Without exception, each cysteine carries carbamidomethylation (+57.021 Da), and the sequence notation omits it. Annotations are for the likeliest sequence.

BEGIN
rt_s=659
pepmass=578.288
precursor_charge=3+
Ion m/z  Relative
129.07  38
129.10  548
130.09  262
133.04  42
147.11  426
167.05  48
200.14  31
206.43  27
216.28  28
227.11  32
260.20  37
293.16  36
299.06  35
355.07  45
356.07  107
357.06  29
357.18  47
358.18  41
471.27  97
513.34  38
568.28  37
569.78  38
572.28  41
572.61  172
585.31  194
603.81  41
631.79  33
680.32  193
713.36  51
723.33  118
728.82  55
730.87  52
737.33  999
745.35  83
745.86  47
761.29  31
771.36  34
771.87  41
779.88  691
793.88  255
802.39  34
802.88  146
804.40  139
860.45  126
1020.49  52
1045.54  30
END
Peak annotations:
737.33  b12++
129.10  y1-H2O+
147.11  y1+
130.09  y1-NH3+
793.88  b13++
585.31  b5+
680.32  b11++
572.61  prec-NH3+++
860.45  y7+
471.27  b4+
745.35  y12++
728.82  b12-NH3++
1020.49  y8+
713.36  b6+
357.18  b6++
133.04  Imm-C(cam)
572.28  prec-H2O+++
358.18  b3+
260.20  y2+
568.28  b5-NH3+
293.16  b5++
631.79  y10++
227.11  b2-NH3+
Possible identities: {"SRNLNQCSNRENIK": "near certain, 99%"}
Molecular formula: C67H117N27O25S
Monoisotopic mass: 1731.8435 Da
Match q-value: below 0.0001
From protein: Apolipophorins (100120378, A0A7M7G5E8)
Residues: 183-196
Species: Nasonia vitripennis
Observed mass: 1731.842 Da
Stretches of unproven order: S1-R2, S8-E11

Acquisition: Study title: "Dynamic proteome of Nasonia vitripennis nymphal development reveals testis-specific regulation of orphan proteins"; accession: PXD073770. Sample from Nasonia vitripennis. For digestion, trypsin was used. Note that the instrument was Q Exactive HF.